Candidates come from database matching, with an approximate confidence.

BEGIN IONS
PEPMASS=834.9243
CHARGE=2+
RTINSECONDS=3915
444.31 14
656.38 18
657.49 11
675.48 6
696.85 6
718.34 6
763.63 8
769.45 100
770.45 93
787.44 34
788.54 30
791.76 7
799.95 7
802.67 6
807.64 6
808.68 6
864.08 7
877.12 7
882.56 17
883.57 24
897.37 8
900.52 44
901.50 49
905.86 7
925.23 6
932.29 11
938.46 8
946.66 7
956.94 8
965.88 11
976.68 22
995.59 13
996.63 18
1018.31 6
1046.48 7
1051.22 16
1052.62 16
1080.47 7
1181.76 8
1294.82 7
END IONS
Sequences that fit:
1. (+27.99)-EAATSSVLLPLDPGDR, probability 0.30
2. EAATS(+27.99)SVLLPLDPGDR, probability 0.05
Observed mass: 1667.834 Da
Annotation (best match): 444.31 is y4, 656.38 is b7-H2O, 769.45 is y7, 787.44 is b8, 882.56 is y8, 900.52 is b9, 995.59 is y9, 1181.76 is y11, 1294.82 is a13

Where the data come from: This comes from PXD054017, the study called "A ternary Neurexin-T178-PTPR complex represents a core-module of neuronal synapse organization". The study covers Mus musculus and Rattus norvegicus. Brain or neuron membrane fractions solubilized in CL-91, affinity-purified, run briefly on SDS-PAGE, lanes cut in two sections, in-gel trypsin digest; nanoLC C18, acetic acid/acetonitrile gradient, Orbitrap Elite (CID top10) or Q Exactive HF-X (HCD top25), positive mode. Sample conditions: material: brain membrane fraction; treatment: affinity purification with anti-NRX1-3; method: Orbitrap Elite, CID top10. Digestion: trypsin. Method used for fragmentation: CID. MS2 resolution: low (0.5 m/z tolerance).